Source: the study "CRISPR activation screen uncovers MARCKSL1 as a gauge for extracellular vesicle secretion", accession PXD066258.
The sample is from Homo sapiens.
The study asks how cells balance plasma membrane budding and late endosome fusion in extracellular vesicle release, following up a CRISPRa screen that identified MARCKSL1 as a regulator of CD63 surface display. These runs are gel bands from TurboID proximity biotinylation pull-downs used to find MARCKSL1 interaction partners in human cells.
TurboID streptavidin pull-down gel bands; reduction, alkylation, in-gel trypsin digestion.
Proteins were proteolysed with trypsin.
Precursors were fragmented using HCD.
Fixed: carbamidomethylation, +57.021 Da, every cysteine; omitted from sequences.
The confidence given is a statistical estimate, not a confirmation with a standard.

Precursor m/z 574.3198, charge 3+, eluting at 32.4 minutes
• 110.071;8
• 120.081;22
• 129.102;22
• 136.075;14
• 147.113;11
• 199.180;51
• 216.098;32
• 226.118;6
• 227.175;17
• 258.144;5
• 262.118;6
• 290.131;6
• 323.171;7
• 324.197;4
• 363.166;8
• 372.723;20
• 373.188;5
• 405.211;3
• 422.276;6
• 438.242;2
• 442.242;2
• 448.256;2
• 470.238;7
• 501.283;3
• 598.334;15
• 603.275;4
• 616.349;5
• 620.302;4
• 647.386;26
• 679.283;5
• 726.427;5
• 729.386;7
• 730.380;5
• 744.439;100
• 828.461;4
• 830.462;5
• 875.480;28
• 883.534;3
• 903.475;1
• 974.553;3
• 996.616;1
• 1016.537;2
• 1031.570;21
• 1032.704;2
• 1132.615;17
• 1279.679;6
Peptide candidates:
#1 ILTNFTGVMPPQFKK [0.99]
Chemical formula: C81H129N19O20S
Error: -0.4 ppm
Intensity explained: 87%
Bond coverage: 10 of 14
Source protein: CCR4-NOT transcription complex subunit 1 (CNOT1, A5YKK6)
Residues: 2164-2178
Protein's organism: Homo sapiens
Order not fixed by the main ion series: T3-N4, P11-Q12, F13-K14
Matched peaks:
• 110.071;8 ?
• 120.081;22 imm(F)
• 129.102;22 y1-H2O
• 136.075;14 ?
• 147.113;11 y1
• 199.180;51 a2
• 216.098;32 int TN
• 226.118;6 int PQ
• 227.175;17 b2
• 258.144;5 int TGV
• 262.118;6 int NF
• 290.131;6 ?
• 323.171;7 int PPQ
• 324.197;4 y5++
• 363.166;8 int TNF
• 372.723;20 y6++
• 373.188;5 int PQF
• 405.211;3 int FTGV
• 422.276;6 y3
• 438.242;2 y7++
• 442.242;2 ?
• 448.256;2 ?
• 470.238;7 int PPQF
• 501.283;3 int PQFK
• 598.334;15 int PPQFK
• 603.275;4 ?
• 616.349;5 ?
• 620.302;4 ?
• 647.386;26 y5
• 679.283;5 ?
• 726.427;5 ?
• 729.386;7 b7-H2O
• 730.380;5 b7-NH3
• 744.439;100 y6
• 828.461;4 b8-H2O
• 830.462;5 ?
• 875.480;28 y7
• 883.534;3 ?
• 903.475;1 ?
• 974.553;3 y8
• 996.616;1 ?
• 1016.537;2 ?
• 1031.570;21 y9
• 1032.704;2 ?
• 1132.615;17 y10
• 1279.679;6 y11